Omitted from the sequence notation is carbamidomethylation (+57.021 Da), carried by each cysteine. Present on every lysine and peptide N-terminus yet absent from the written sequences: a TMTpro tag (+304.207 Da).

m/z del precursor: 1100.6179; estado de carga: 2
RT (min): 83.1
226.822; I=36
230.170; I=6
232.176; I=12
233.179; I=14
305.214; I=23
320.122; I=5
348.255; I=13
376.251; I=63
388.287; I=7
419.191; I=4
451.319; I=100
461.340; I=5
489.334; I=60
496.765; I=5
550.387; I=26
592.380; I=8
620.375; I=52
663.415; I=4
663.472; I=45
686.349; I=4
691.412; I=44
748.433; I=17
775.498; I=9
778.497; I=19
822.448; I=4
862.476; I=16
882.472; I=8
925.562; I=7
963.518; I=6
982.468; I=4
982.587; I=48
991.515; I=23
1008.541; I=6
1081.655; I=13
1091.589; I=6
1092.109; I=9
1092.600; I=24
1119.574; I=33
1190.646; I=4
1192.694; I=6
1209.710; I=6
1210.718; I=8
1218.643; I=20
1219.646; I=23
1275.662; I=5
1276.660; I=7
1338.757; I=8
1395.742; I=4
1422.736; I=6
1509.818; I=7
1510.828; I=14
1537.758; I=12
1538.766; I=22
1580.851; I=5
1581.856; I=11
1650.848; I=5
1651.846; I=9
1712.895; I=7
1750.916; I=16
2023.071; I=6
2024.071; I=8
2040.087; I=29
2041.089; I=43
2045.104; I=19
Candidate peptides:
1. ALMAGNEQVGFDLVK (99%)
Chemical formula: C86[13C]14H164N20[15N]4O28S; Monoisotopic mass: 2199.2219 Da; Explained intensity: 73%; Bonds covered: 14 of 14; Observed mass: 2199.221 Da
Peaks accounted for: y1 (451.32), b1 (376.25), b2 (489.33), b3 (620.38), y6 (982.59), y3 (663.47), b4 (691.41), b8 (1119.57), y2 (550.39), b7 (991.52), b9 isotope (1219.65), whole tag (305.21), b12 isotope (1538.77), b9 (1218.64), y4 (778.50), b5 (748.43), b6 (862.48), y7 (1081.66), a1 (348.26), b12 (1537.76), precursor-17^2+ (1092.11), b13 isotope (1651.85), y8 isotope (1210.72), a3 (592.38), y9 (1338.76), y11 (1509.82), y5 (925.56), b10 isotope (1276.66), y8-17 (1192.69), y8 (1209.71), a8 (1091.59), b11 (1422.74), a7 (963.52), b13 (1650.85), y12 (1580.85), GFD internal (320.12), a2 (461.34), b10 (1275.66), a9 (1190.65), VGFD internal (419.19), a4 (663.42)

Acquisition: The proteins had been digested by trypsin. Instrument used: Orbitrap Fusion Lumos.